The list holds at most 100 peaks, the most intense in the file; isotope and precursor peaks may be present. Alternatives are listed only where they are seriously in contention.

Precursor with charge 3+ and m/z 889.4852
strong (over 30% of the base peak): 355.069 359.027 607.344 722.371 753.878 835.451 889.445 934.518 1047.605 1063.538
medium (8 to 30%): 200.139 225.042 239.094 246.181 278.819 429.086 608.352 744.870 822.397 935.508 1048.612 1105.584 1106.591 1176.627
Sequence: IPAFTYEIGAIENSLLVLDPTYVK [very likely]
Elemental formula: C126H196N26O37; Intensity explained: 55%; Bond coverage: 9 of 23; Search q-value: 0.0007; Species: Saccharomyces cerevisiae; Stretches of unproven order: I1-E7, I8-A10, E12-L15, P20-Y22, V23-K24
Explained peaks:
246.181 y2
607.344 y5
608.352 y5 isotope
722.371 y6
822.397 b7
835.451 y7
934.518 y8
1047.605 y9
1048.612 y9 isotope
1063.538 b10
1176.627 b11

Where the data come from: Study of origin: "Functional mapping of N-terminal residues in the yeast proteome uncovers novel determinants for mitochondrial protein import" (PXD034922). The sample derives from Saccharomyces cerevisiae. IgG affinity purification of protein A-tagged NAT subunits with ribosomes; overnight trypsin digestion; nanoLC C18 50 cm column, 98 min gradient; Q Exactive Plus, positive mode, Top20 data-dependent HCD. Conditions of this sample: strain: BY4741; material: cells; genotype: ARD1-protein A tagged; treatment: bait Ard1p (NatA); extract: IgG affinity purification of translating ribosomes (sel-TRAP). Peptides were generated by digestion with trypsin. These are HCD spectra.